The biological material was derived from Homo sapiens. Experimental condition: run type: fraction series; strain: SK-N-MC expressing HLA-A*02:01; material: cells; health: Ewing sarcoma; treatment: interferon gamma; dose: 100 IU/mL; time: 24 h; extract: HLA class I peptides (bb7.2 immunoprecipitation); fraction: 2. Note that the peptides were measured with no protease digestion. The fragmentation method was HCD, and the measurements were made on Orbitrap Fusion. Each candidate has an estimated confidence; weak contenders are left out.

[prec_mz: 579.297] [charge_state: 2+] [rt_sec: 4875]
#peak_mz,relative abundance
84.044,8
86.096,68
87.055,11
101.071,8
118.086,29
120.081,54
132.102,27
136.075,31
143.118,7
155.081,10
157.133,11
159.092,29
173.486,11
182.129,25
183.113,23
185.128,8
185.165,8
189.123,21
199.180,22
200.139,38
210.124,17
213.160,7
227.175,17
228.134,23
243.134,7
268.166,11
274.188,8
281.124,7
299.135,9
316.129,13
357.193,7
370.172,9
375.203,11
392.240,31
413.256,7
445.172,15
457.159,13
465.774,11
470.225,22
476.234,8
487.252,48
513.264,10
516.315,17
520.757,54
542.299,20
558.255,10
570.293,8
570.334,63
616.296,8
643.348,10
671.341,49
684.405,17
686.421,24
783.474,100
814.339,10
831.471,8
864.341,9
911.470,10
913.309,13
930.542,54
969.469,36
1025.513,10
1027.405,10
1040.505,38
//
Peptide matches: {"ILWEEPSNAV": 0.99}
PTMs: none; Explained intensity: 37%; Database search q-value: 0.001; Protein: Zinc finger protein 891 (ZNF891, A8MT65); Organism: Homo sapiens; Residues the ladder does not order: P6-N8
What each peak is:
84.044	E-H2O immonium
86.096	L/I immonium
87.055	N immonium
118.086	y1
159.092	W immonium
189.123	y2
199.180	a2
227.175	b2
281.124	internal PSN-H2O
299.135	internal PSN
370.172	internal PSNA
413.256	b3
445.172	internal WEE
470.225	y5-NH3
487.252	y5
542.299	b4
558.255	internal LWEE
570.293	parent-H2O^2
616.296	y6
643.348	a5
671.341	b5
969.469	b8
1040.505	b9
Probable co-eluting peptide: QVFPGLLERV [z=2] - b2 228.134, y2 274.188, b3 375.203, y4 516.315, y6 686.421, y7 783.474, y8 930.542